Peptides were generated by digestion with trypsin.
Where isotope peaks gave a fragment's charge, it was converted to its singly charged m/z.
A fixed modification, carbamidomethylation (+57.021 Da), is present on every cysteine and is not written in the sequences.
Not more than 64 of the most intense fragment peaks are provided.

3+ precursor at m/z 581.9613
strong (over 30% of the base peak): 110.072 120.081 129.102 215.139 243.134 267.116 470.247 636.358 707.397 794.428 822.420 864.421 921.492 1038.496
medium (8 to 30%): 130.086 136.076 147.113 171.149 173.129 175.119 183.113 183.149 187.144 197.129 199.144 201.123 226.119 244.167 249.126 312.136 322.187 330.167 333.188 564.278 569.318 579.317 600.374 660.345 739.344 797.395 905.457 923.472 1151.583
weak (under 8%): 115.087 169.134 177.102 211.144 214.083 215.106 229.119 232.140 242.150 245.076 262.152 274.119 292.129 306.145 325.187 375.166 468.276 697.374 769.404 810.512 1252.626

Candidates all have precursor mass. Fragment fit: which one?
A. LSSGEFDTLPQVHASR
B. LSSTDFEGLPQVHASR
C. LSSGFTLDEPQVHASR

C

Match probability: 99%
Labelled peaks:
  110.072 imm(H)
  120.081 imm(F)
  173.129 a2
  175.119 y1
  183.113 b2-H2O
  201.123 b2
  262.152 y2
  274.119 int(SGF-H2O)
  292.129 int(SGF)
  306.145 int(GFT)
  325.187 int(PQV)
  330.167 int(TLD)
  333.188 y3
  470.247 y4
  569.318 y5
  697.374 y6
  794.428 y7
  905.457 y8-H2O
  923.472 y8
  1038.496 y9
  1151.583 y10
  1252.626 y11